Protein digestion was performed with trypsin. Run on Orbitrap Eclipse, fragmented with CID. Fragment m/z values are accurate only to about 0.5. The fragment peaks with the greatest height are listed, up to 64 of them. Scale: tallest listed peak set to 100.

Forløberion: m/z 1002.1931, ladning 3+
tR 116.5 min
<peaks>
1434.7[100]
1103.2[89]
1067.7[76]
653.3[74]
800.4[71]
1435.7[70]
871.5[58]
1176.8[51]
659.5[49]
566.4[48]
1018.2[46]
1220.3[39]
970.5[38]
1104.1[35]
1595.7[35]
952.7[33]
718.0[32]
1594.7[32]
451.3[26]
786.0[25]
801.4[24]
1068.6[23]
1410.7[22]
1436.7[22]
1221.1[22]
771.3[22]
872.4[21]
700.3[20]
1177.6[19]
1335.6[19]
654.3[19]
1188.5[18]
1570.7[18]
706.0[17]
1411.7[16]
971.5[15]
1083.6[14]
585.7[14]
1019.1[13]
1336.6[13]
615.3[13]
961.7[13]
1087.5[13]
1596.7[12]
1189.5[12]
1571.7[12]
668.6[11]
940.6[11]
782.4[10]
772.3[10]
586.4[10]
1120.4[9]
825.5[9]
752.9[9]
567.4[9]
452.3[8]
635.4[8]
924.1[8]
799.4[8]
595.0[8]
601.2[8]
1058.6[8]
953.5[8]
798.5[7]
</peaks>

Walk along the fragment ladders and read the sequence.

The 3+ precursor ion, m/z 1002.1931, has neutral mass 3003.557 Da.

y ladder (C-terminus first), start = water + proton (19.018):
y1 451.3: +432.3 = K(+304.21)
y2 566.4: +115.1 = D
y3 653.3: +86.9 = S
y4 800.4: +147.1 = F
y5 871.5: +71.1 = A
y6 970.5: +99.0 = V
y7 1083.6: +113.1 = L/I
y? 1410.7: +327.1 = a gap, not read here
y? 1570.7: +160.0 = C(+57.02)
How far from the last y ion to MH+? 1433.9 = a gap, not read here

Stepping through the b ions from the N-terminus, beginning from a proton (1.007):
b2 615.3: +614.3 = a gap, perhaps F + Y, or M(+15.99) + Y, after taking off the terminal +304.21
b4 825.5: +210.2 = a gap, perhaps L/I + P
b5 940.6: +115.1 = D
b6 1087.5: +146.9 = F
b7 1188.5: +101.0 = T
b8 1335.6: +147.1 = F
b9 1434.7: +99.1 = V
b10 1594.7: +160.0 = C(+57.02)

Reading, N- to C-terminus: (614.3 Da)(210.2 Da)DFTFVC[Carbamidomethyl](327.1 Da)LVAFSDK[TMTpro] (unresolved stretches are given as masses). Each L may be isoleucine.

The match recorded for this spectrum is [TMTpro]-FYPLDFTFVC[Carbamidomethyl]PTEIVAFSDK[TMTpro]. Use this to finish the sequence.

The gap of 614.3 is [TMTpro]-FY, calculated 614.339.
The gap of 210.2 is PL, calculated 210.137.
The gap of 327.1 is PTE, calculated 327.143.
The peptide's calculated mass is 3003.559 Da.

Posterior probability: 99%
Annotated peaks: b9 1434.7; b16^2 1103.2; b15^2 1067.7; y3 653.3; y4 800.4; b9+i 1435.7; y5 871.5; b17^2 1176.8; y2 566.4; b14^2 1018.2; b18^2 1220.3; y6 970.5; b10+i 1595.7; b13-H2O^2 952.7; b9^2 718.0; b10 1594.7; y1 451.3; y11^2 786.0; y4+i 801.4; y10 1410.7; y5+i 872.4; b8 1335.6; y3+i 654.3; b7 1188.5; y11 1570.7; y10^2 706.0; y10+i 1411.7; y6+i 971.5; y7 1083.6; b8+i 1336.6; b2 615.3; b13^2 961.7; b6 1087.5; b7+i 1189.5; y11+i 1571.7; b5 940.6; y4-H2O 782.4; b4 825.5; y2+i 567.4; y3-H2O 635.4; b7^2 595.0; b15-H2O^2 1058.6